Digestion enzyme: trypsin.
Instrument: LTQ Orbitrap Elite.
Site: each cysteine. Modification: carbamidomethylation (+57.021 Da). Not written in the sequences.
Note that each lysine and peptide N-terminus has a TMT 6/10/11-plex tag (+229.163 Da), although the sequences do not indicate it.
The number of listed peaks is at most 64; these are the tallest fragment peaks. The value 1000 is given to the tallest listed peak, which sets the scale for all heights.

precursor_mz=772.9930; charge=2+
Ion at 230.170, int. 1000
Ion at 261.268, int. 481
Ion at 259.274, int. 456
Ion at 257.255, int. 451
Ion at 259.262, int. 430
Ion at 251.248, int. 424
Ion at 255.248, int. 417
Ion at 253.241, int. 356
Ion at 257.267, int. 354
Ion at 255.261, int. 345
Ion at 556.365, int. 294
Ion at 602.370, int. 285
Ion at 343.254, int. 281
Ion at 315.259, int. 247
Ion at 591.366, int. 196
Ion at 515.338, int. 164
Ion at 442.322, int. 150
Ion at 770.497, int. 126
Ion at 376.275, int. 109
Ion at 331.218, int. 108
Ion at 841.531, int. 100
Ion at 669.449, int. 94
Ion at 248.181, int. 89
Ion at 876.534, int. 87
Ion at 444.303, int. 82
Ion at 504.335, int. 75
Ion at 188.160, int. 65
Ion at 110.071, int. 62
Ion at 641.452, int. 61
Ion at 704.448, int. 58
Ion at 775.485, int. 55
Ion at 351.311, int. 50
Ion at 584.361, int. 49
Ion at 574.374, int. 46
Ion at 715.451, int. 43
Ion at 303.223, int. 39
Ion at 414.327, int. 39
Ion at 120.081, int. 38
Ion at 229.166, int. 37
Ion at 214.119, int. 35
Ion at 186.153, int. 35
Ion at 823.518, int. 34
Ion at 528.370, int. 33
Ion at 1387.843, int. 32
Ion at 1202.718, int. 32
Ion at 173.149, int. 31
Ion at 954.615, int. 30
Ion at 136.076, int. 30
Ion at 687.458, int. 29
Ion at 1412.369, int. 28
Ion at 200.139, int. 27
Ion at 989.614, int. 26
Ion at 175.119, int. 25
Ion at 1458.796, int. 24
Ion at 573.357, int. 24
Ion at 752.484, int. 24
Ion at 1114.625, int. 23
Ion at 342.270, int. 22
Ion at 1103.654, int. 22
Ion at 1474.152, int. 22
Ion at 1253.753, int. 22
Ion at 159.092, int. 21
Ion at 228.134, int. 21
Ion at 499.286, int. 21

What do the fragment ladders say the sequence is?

Since the precursor at m/z 772.9930 has charge 2+, its neutral mass is 1543.971 Da.

y series, read from the C-terminus, beginning at water plus a proton (19.018):
y1 376.275: +357.257 = K(+229.16)
y2 504.335: +128.060 = Q
y3 591.366: +87.031 = S
y4 704.448: +113.082 = L/I
y5 775.485: +71.037 = A
y6 876.534: +101.049 = T
y7 989.614: +113.080 = L/I
y8 1103.654: +114.040 = N
y9 1202.718: +99.064 = V
Intact peptide (MH+) less the final y ion: 342.26 = L/I with the terminal +229.16

b ions read from the N-terminal end; the starting point is a proton (1.007):
b1 343.254: +342.247 = L/I with the terminal +229.16
b2 442.322: +99.068 = V
b3 556.365: +114.043 = N
b4 669.449: +113.084 = L/I
b5 770.497: +101.048 = T
b6 841.531: +71.034 = A
b7 954.615: +113.084 = L/I
Subtract the last b ion from the whole peptide (MH+, less water): 572.35 = residues left unassigned

The spectrum is assigned to IVNITAISQK, calculated mass 1543.970 Da. Note that the steps do not separate L from I.

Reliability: secure
Fragment matches: y1 = 376.275, y2 = 504.335, y3 = 591.366, y4 = 704.448, y5 = 775.485, y6 = 876.534, y7 = 989.614, y8 = 1103.654, y9 = 1202.718, b1 = 343.254, b2 = 442.322, b3 = 556.365, b4 = 669.449, b5 = 770.497, b6 = 841.531, b7 = 954.615, y3-H2O = 573.357, b5-H2O = 752.484, b6-H2O = 823.518, a1 = 315.259, a2 = 414.327, a3 = 528.370, a4 = 641.452, whole tag = 230.170